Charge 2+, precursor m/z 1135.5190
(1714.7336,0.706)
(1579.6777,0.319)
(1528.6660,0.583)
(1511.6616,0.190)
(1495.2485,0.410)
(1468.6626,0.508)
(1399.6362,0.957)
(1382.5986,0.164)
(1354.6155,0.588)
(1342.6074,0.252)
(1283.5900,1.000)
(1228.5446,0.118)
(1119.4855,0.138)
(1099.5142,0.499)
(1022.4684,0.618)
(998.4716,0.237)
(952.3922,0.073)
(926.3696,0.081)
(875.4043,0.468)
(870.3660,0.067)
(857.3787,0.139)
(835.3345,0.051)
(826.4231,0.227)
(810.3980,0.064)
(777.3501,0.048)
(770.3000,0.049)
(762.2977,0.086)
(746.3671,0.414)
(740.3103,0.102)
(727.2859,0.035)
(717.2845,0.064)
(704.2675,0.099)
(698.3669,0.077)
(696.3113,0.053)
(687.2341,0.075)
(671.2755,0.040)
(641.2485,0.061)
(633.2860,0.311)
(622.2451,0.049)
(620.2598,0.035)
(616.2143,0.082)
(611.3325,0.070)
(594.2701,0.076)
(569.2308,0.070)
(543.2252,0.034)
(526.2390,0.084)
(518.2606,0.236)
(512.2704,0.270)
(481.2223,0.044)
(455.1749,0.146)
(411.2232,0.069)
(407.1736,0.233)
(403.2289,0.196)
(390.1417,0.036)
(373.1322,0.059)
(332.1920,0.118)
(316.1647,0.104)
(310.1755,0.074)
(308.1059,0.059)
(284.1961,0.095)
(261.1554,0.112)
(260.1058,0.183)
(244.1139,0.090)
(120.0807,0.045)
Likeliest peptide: GLIADGM(ox)QNAFNFELDDAANK, probability 99%
Elemental formula: C97H148N26O35S | Explained intensity: 42% | Cleavages seen: 12 of 20 | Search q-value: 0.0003
Peak labels: 120.08 -> imm(F) | 261.16 -> y2 | 284.20 -> b3 | 332.19 -> y3 | 373.13 -> int DDAA | 390.14 -> int M(ox)QN | 403.23 -> y4 | 518.26 -> y5 | 633.29 -> y6 | 746.37 -> y7 | 875.40 -> y8 | 1022.47 -> y9 | 1119.49 -> y10-NH3 | 1283.59 -> y11 | 1354.62 -> y12 | 1468.66 -> y13 | 1579.68 -> y14-NH3

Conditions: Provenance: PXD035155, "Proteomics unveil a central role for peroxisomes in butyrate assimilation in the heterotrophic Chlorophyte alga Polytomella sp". Source organism: Polytomella sp. SAG 198.80. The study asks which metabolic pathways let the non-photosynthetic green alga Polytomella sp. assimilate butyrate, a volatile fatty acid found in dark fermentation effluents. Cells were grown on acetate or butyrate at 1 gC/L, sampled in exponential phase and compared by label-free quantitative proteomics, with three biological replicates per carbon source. Sample details: strain: SAG 198.80; material: cells; medium: HBP medium with butyrate (1 gC/L); time: exponential growth phase. Digest: trypsin. Spectra from Q Exactive HF.